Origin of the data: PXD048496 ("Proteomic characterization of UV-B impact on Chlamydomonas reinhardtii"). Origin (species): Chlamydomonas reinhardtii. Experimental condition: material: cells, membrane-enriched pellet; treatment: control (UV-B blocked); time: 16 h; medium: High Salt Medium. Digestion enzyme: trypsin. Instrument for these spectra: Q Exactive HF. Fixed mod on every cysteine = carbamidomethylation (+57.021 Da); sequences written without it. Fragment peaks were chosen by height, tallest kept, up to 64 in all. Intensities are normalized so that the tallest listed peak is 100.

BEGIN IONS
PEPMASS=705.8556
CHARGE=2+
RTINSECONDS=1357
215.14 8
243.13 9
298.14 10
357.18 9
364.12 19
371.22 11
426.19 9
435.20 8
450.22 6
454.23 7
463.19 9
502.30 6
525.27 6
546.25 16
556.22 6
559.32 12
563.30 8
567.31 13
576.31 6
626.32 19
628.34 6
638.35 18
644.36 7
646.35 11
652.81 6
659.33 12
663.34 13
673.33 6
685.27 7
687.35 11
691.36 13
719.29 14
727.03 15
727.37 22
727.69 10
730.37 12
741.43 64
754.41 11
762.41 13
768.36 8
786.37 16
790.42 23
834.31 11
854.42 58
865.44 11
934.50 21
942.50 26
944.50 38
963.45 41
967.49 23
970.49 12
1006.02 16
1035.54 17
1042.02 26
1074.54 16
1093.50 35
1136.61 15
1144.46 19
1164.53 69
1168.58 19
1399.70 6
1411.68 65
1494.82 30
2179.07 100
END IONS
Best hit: IENSLYQIQM[Oxidation]R
Confidence: probable, 90%
Calculated monoisotopic mass: 1409.6973 Da
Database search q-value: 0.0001
Neutral mass: 1409.697 Da
Explained peaks: a2 215.14, b2 243.13, b3 357.18, y3 450.22, y4 563.30, y5 691.36, y6-CH4SO 790.42, y6 854.42, y9 1168.58